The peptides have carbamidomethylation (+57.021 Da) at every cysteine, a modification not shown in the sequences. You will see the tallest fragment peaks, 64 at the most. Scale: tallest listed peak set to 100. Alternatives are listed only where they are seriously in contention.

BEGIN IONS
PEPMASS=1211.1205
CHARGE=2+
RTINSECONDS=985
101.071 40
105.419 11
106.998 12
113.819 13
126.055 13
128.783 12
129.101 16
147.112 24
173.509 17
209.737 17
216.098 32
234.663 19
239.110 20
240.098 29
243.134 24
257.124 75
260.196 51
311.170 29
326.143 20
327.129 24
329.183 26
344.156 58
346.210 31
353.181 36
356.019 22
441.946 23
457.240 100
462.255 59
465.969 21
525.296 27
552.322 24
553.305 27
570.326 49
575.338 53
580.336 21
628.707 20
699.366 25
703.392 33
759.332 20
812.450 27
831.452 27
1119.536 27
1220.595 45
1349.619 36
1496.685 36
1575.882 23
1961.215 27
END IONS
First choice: LSQQILELFETCQQQISDLK, secure, 99%
Mods: only the fixed ones | Molecular formula: C105H173N27O36S | Precursor error: +0.3 ppm | Bonds covered: 14 of 19 | Observed mass: 2420.226 Da
Annotated peaks:
| m/z | ion |
|---|---|
| 101.071 | immonium Q |
| 129.101 | y1-18 |
| 147.112 | y1 |
| 216.098 | SQ internal |
| 243.134 | LE internal |
| 257.124 | QQ internal |
| 260.196 | y2 |
| 311.170 | b3-18 |
| 326.143 | SQQ-18 internal |
| 329.183 | b3 |
| 344.156 | SQQ internal |
| 457.240 | b4 |
| 462.255 | y4 |
| 552.322 | b5-18 |
| 553.305 | b5-17 |
| 570.326 | b5 |
| 575.338 | y5 |
| 703.392 | y6 |
| 812.450 | b7 |
| 831.452 | y7 |
| 1119.536 | y9 |
| 1220.595 | y10 |
| 1349.619 | y11 |
| 1496.685 | y12 |

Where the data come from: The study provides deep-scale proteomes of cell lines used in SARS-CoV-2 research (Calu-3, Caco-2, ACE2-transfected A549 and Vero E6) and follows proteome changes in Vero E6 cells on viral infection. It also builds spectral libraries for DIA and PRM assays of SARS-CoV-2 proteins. Digestion enzyme: trypsin. The spectra were recorded on Orbitrap Fusion Lumos.